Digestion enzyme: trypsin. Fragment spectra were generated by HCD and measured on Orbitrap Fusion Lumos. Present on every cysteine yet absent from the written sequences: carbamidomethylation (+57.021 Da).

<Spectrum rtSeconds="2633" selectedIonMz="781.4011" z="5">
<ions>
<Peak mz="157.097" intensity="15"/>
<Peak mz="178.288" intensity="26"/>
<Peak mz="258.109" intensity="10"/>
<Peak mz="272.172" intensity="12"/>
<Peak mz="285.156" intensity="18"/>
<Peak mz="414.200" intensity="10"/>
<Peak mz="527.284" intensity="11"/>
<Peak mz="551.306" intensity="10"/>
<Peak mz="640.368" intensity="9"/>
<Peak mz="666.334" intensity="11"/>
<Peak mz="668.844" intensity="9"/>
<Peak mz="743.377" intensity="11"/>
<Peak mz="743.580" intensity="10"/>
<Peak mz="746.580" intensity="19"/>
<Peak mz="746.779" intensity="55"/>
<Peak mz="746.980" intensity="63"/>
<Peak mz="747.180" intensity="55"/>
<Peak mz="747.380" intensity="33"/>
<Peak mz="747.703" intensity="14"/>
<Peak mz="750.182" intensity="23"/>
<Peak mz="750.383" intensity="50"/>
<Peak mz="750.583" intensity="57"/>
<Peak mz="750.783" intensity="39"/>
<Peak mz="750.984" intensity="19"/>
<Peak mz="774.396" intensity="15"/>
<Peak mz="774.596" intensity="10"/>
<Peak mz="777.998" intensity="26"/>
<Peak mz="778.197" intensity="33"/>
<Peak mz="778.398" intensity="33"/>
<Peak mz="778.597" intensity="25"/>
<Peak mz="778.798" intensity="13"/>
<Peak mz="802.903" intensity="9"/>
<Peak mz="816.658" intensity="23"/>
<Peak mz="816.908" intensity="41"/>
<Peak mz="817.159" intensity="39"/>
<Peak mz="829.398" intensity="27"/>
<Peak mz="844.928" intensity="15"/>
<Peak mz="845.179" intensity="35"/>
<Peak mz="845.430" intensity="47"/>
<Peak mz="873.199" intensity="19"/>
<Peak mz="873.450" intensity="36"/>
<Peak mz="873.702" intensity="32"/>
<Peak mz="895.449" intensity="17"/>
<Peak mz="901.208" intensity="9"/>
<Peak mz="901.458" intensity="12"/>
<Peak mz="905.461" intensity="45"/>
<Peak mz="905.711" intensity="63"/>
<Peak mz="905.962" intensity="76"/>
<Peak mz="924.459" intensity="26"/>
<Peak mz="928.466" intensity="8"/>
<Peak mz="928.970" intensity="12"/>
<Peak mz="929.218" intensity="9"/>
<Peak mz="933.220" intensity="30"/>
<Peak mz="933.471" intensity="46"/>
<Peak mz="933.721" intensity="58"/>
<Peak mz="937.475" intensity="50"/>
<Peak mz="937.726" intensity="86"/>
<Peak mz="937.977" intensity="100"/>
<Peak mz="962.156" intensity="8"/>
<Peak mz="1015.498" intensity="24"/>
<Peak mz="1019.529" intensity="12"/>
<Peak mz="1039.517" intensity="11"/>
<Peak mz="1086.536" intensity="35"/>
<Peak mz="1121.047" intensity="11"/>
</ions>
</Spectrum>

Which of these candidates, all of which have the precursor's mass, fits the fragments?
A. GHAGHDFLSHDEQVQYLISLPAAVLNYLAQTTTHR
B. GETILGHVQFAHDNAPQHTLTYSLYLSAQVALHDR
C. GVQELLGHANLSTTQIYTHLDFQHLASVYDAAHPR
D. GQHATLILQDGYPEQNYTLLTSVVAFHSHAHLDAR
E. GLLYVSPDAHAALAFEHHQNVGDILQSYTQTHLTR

Answer: C
b and y ions with a match: 1 for A, 0 for B, 20 for C, 1 for D and 5 for E.

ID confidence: confident
Matched peaks:
b2 157.097
y2 272.172
b3 285.156
b4 414.200
b5 527.284
y5 551.306
b6 640.368
y6 666.334
y12(2+) 668.844
y19(3+) 747.703
y33(5+) 750.182
y33(5+) isotope 750.383
y33(5+) 2nd isotope 750.583
y33(5+) 3rd isotope 750.783
parent-NH3(5+) 777.998
parent-NH3(5+) isotope 778.197
parent-NH3(5+) 2nd isotope 778.398
parent-NH3(5+) 3rd isotope 778.597
y7 829.398
y23(3+) 895.449
y24(3+) 924.459
y8 928.466
y25(3+) 962.156
y9 1015.498
b10 1019.529
y18(2+) 1039.517
y10 1086.536
y19(2+) 1121.047